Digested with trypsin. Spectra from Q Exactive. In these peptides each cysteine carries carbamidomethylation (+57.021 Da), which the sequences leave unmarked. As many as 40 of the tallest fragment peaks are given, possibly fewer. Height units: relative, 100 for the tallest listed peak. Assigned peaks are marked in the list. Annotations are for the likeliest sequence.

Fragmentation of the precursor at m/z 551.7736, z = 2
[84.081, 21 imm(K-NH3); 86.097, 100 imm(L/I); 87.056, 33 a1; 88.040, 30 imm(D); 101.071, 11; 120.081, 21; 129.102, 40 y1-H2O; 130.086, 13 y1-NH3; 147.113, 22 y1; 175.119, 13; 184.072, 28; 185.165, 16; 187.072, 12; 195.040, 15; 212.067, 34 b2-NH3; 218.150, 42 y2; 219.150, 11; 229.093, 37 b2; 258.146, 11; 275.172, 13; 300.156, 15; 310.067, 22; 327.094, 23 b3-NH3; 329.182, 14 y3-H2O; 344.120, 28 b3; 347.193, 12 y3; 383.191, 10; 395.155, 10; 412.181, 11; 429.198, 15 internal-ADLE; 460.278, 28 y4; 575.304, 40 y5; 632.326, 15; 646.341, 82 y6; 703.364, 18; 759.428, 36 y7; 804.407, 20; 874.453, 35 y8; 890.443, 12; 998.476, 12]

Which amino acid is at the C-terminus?
Lysine (K).

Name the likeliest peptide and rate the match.
NNDLADLEAK, 0.99
Another precursor seems to contribute: EGLTAELDQK/2 at m/z 552.28, with b2 187.072, y2 275.172, b3 300.156, y5 632.326, y6 703.364, y7 804.407